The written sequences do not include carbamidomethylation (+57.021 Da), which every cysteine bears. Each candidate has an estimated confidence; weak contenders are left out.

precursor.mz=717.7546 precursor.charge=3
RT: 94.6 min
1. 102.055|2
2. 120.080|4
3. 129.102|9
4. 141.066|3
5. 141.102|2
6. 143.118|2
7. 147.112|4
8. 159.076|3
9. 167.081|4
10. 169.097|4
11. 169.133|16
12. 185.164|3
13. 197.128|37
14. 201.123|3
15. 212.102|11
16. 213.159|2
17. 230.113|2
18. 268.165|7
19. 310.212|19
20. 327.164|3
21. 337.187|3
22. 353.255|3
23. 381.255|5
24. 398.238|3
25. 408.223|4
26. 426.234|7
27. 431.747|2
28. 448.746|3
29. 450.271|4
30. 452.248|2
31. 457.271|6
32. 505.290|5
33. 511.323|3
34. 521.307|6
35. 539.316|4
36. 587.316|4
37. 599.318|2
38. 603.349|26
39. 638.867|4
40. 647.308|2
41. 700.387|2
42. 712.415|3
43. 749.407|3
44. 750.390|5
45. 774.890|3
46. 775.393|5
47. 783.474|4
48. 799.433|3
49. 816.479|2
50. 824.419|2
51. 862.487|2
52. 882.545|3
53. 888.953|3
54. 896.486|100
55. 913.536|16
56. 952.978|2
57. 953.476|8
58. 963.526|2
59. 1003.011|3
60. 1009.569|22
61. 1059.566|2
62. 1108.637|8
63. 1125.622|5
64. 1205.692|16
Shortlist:
1) KVSLANVAVENIPALLDKEK: fairly confident, 90%
PTMs: none
Chemical formula: C96H167N25O30
Calculated monoisotopic mass: 2150.2311 Da
Error: +5.1 ppm
Intensity explained: 13%
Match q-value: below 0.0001
Neutral mass: 2150.242 Da
Order not fixed by the main ion series: K1-L4, A5-A8, E10-N11, A14-E19
Explained peaks: 913.536 -> y8, 129.102 -> y1-H2O, 457.271 -> y8++, 1125.622 -> b11, 505.290 -> y9-NH3++, 147.112 -> y1, 783.474 -> b8, 882.545 -> b9, 862.487 -> y16++, 102.055 -> immonium E, 816.479 -> y7
Likely also present: ASAPVIPSLFAAYK [z=2] - 159.076 -> b2, 230.113 -> b3, 327.164 -> b4, 426.234 -> b5, 452.248 -> y4, 539.316 -> b6, 599.318 -> y5, 799.433 -> y7, 896.486 -> y8, 1009.569 -> y9, 1108.637 -> y10, 1205.692 -> y11

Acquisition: Protein digestion was performed with trypsin. Instrument: Orbitrap Exploris 480; fragmentation: HCD.